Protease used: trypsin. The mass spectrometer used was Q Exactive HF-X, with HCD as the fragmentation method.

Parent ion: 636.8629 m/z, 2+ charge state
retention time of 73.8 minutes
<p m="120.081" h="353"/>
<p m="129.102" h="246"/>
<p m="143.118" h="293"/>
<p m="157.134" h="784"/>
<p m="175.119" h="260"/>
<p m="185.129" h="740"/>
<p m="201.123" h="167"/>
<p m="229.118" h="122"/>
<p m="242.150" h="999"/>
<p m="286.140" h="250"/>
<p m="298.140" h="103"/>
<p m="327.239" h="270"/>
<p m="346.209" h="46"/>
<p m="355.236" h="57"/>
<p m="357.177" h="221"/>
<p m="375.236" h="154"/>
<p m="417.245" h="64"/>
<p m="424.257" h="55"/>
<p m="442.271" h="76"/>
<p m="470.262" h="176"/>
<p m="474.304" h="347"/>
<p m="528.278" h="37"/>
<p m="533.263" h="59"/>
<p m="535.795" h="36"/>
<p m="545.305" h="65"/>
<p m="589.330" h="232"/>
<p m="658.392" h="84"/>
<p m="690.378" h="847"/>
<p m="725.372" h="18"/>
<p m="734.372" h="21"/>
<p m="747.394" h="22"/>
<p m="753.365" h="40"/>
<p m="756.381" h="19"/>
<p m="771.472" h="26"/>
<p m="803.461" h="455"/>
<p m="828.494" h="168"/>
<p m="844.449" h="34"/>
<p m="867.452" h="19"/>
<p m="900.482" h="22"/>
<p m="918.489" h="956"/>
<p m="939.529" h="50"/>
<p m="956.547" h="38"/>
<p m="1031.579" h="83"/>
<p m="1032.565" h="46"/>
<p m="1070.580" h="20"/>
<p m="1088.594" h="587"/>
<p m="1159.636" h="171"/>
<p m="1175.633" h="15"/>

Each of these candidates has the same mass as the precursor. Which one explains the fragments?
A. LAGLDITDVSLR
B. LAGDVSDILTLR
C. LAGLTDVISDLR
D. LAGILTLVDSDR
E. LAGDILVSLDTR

LAGLDITDVSLR, choice A.

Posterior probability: 99%
Peak assignments: a2 (157.134), y1 (175.119), b2 (185.129), int SL (201.123), int LD (229.118), b3 (242.150), int GLD (286.140), a4 (327.239), b4 (355.236), int AGLD (357.177), y3 (375.236), b5 (470.262), y4 (474.304), y10-H2O++ (535.795), y5 (589.330), y6 (690.378), y7 (803.461), y8-H2O (900.482), y8 (918.489), y9 (1031.579), y10-H2O (1070.580), y10 (1088.594), y11 (1159.636)